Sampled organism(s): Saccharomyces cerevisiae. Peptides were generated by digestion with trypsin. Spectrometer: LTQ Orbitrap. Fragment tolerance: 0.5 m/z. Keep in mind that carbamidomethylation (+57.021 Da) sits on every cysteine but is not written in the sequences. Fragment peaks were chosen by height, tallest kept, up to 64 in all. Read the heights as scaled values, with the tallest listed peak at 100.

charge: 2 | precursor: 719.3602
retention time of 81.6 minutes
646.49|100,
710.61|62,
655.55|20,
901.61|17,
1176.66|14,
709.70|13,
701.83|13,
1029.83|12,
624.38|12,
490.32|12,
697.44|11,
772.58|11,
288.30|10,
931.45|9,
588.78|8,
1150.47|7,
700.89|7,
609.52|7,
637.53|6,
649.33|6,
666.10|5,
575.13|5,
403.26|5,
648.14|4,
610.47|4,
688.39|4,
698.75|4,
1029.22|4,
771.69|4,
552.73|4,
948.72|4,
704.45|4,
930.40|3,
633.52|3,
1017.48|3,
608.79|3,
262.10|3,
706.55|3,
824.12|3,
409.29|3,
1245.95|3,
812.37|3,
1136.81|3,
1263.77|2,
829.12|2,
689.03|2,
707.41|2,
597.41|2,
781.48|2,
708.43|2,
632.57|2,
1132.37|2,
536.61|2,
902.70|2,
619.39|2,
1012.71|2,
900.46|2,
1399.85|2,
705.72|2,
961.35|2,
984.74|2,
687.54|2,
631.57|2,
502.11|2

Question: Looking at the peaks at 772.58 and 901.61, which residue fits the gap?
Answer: Here the gap is 129.03, a match for glutamate (E) with its residue mass of 129.04.

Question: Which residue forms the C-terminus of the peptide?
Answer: R, that is, arginine.

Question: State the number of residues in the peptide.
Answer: Number of residues: 11.

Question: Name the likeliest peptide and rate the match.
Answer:
- FNFQEYLSDIR[Label:13C(6)] (99%)

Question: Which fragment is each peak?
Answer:
b2	262.10
y9(2+)	588.78
y5	609.52
b5-17	649.33
parent-18(2+)	710.61
y6	772.58
b6-17	812.37
y7	901.61
y7+i	902.70
y8 or b8	1029.83
y9	1176.66

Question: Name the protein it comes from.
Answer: Glutathione transferase 3 (GTT3, P39996), residues 160 to 170.

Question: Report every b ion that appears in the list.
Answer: b2.

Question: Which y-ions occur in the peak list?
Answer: y5, y6, y7 and y9.